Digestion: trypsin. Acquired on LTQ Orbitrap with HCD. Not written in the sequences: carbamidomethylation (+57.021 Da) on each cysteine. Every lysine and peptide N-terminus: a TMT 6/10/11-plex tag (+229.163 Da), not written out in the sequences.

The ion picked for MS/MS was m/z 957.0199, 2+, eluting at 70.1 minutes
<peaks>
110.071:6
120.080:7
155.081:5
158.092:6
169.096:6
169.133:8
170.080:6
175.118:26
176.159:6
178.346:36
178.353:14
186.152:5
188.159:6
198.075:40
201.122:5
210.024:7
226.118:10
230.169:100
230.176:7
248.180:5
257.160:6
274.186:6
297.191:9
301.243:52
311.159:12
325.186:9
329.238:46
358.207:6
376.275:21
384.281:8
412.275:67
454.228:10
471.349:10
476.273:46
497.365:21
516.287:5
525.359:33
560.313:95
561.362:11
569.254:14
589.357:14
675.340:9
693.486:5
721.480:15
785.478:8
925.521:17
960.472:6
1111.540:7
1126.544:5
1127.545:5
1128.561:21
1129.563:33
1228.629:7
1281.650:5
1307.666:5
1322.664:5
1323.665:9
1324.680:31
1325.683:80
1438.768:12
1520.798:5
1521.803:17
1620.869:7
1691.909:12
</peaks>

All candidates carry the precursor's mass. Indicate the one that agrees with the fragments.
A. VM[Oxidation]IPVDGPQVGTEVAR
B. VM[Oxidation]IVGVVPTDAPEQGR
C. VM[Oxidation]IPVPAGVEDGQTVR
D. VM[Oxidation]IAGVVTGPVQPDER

Answer: C (VM[Oxidation]IPVPAGVEDGQTVR). Matching the b and y ions to the spectrum gives 7 for A, 5 for B, 11 for C and 5 for D.

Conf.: almost certain, 99%
Interpreted peaks:
| m/z | ion |
|---|---|
| 158.09 | y1-NH3 |
| 175.12 | y1 |
| 226.12 | int(PAG) |
| 230.17 | whole tag |
| 257.16 | y2-NH3 |
| 274.19 | y2 |
| 301.24 | a1 |
| 325.19 | int(VPAG) |
| 329.24 | b1 |
| 358.21 | y3-NH3 |
| 412.28 | b2-CH4SO |
| 454.23 | int(PAGVE) |
| 476.27 | b2 |
| 525.36 | b3-CH4SO |
| 560.31 | y5 |
| 561.36 | a3 |
| 569.25 | int(PAGVED) |
| 589.36 | b3 |
| 675.34 | y6 |
| 721.48 | b5-CH4SO |
| 785.48 | b5 |
| 960.47 | y9 |
| 1111.54 | y11-NH3 |
| 1128.56 | y11 |
| 1307.67 | y13-NH3 |
| 1324.68 | y13 |
| 1520.80 | b13-H2O |